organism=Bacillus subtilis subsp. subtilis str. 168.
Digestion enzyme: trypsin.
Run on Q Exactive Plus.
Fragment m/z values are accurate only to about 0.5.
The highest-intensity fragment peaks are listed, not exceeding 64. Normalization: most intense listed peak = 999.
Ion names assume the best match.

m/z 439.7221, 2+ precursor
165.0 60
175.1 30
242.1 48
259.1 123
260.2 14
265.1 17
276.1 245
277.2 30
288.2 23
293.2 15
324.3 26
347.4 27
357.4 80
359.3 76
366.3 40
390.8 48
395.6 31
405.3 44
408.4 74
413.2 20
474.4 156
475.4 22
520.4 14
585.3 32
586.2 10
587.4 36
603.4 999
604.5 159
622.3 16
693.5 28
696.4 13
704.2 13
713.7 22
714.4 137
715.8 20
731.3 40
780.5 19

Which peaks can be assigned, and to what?
y1+ at 175.1 | b2-NH3+ at 259.1 | b2+ at 276.1 | y2+ at 288.2 | y6-H2O++ at 357.4 | y3+ at 359.3 | y6++ at 366.3 | b3+ at 405.3 | y4+ at 474.4 | y4+ isotope at 475.4 | y5-H2O+ at 585.3 | y5-H2O+ isotope at 586.2 | y5+ at 603.4 | y5+ isotope at 604.5 | y6-NH3+ at 714.4 | y6+ at 731.3

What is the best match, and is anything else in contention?
* FQEDALR (secure)